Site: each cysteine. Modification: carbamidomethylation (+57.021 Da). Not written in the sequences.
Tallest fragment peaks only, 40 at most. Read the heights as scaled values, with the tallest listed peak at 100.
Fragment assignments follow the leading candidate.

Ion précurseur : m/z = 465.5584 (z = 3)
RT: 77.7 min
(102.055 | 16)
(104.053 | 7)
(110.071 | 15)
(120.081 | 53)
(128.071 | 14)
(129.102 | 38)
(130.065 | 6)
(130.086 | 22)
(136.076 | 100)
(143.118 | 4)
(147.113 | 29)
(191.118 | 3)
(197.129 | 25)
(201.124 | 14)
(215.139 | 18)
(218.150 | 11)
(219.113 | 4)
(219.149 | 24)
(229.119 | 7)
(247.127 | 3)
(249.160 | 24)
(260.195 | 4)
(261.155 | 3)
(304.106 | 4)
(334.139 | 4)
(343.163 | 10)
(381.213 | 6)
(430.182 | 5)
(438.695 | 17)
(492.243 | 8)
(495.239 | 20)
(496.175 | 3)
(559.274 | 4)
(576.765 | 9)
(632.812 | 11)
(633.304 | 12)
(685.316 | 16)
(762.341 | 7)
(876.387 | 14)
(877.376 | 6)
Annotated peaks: [(102.06, "a1+"), (110.07, "imm. H"), (129.10, "y1-H2O+"), (130.09, "y1-NH3+"), (136.08, "imm. Y"), (147.11, "y1+"), (201.12, "y2-NH3+"), (215.14, "a2+"), (218.15, "y2+"), (381.21, "y3+"), (430.18, "y7-NH3++"), (438.70, "y7++"), (495.24, "y8++"), (496.18, "internal NEHD"), (576.77, "y9++"), (633.30, "y5+"), (762.34, "y6+"), (876.39, "y7+")]
Top hit: ELYINEHDYAK
Confidence: 99%
Chemical formula: C63H91N15O21
Precursor mass error: +1.4 ppm
Backbone bonds with an ion: 8 of 10
Protein: ER membrane protein complex subunit 2 (EMC2, Q15006)
Organism: Homo sapiens
Order not fixed by the main ion series: E1-L2, H7-D8

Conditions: The specimen is from Homo sapiens. Conditions of this sample: material: colorectal tissue, microdissected cells (FFPE); clinical group: adenoma. Ion dissociation was performed by HCD.